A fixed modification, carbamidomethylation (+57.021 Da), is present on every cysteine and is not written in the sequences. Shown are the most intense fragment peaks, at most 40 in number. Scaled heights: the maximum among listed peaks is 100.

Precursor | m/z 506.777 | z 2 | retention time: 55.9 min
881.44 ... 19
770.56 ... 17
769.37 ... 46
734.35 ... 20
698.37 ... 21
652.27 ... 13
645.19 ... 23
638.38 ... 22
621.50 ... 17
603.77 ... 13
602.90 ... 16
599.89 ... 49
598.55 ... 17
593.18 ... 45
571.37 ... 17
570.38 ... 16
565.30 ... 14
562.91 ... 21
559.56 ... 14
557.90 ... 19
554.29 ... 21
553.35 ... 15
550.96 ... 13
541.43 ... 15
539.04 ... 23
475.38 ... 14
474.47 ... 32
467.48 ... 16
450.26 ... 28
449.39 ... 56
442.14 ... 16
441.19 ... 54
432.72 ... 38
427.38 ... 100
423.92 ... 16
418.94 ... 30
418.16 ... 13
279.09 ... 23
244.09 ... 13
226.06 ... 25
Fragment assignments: 449.39 = y7(2+) | 441.19 = b7(2+) | 769.37 = y6 | 226.06 = b2-H2O | 279.09 = y2 | 698.37 = y5 | 554.29 = b5-NH3 | 734.35 = b6 | 881.44 = b7 | 571.37 = b5 | 770.56 = y6 isotope | 570.38 = y4 | 244.09 = b2
Peptide candidates:
- DKAKQYFL | almost certain, 99%
Modified residues: none | Monoisotopic mass: 1011.5389 Da | Share of listed intensity explained: 35% | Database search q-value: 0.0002 | Precursor neutral mass: 1011.539 Da | Order not fixed by the main ion series: none

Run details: organism=Schizosaccharomyces pombe OY26. Sample conditions: strain: oy26; material: whole cell lysate; extract: in-gel digest with AspN. For digestion, Asp-N was used. MS2 spectra: CID, acquired on LTQ Orbitrap Elite. Fragments were measured at unit resolution, so match them within 0.5 m/z.